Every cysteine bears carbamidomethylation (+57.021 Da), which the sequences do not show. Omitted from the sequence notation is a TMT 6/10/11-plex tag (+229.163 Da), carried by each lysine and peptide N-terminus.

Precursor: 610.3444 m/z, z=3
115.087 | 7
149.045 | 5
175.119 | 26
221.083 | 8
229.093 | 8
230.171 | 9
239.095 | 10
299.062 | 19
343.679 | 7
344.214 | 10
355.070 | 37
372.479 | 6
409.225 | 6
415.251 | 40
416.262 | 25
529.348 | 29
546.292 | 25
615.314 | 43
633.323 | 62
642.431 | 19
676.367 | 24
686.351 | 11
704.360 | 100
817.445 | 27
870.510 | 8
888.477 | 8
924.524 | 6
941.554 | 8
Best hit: NAMSALAANNLLAGLR
Confidence: secure, 99%
Alternative assignments: none in contention
Modified residues: only the fixed ones
Formula: C75[13C]4H138N23[15N]O23S
Precursor error: -4.3 ppm
Intensity explained: 82%
Backbone bonds with an ion: 12 of 15
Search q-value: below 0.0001
From protein: Glyoxylate reductase/hydroxypyruvate reductase (grhprb, F1QYH7)
Residues: 336-351
Taxon: Danio rerio
Measured neutral mass: 1828.011 Da
What each peak is:
175.119 y1
416.262 y4
529.348 y5
642.431 y6
870.510 y8
941.554 y9
344.214 b1
415.251 b2
546.292 b3
633.323 b4
704.360 b5
817.445 b6
888.477 b7
924.524 y9-NH3
615.314 b4-H2O
686.351 b5-H2O
676.367 a5
229.093 internal NN
230.171 cleaved tag

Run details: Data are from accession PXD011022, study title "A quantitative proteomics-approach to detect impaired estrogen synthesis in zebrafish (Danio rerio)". The sample analysed here came from Danio rerio. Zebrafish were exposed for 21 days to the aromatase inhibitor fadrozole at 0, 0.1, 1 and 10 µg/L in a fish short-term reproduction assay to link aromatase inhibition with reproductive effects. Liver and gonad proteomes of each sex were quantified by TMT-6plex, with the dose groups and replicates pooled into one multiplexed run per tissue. Experimental condition: material: testis; time: 21 days exposure. The protease used was trypsin. The spectra were recorded on Q Exactive.